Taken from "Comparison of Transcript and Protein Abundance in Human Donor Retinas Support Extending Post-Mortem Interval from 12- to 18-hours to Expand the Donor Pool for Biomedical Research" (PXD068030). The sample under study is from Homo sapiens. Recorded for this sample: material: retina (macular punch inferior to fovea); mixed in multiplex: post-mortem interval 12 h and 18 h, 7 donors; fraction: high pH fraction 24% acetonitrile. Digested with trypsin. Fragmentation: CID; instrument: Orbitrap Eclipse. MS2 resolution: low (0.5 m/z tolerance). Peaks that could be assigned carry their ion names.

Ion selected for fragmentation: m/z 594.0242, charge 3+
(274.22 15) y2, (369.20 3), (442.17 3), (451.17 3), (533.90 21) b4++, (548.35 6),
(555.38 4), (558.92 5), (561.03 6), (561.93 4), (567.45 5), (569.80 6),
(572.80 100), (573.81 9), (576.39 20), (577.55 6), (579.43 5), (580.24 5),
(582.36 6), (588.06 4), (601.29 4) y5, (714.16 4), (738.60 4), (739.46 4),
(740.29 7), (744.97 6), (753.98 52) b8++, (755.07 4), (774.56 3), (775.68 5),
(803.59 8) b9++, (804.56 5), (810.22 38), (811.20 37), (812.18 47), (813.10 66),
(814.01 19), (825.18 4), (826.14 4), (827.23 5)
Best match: [+304.2071]-K[+304.2071]SNQIPTEVR
Estimated confidence: secure
Mods: a TMTpro tag on the N-terminus and a TMTpro tag on K1
Chemical formula: C65[13C]14H136N18[15N]4O23
Share of listed intensity explained: 18%
Bonds covered: 4 of 9
Species: Homo sapiens
Neutral mass: 1779.051 Da
Order not fixed by the main ion series: K1-Q4, P6-E8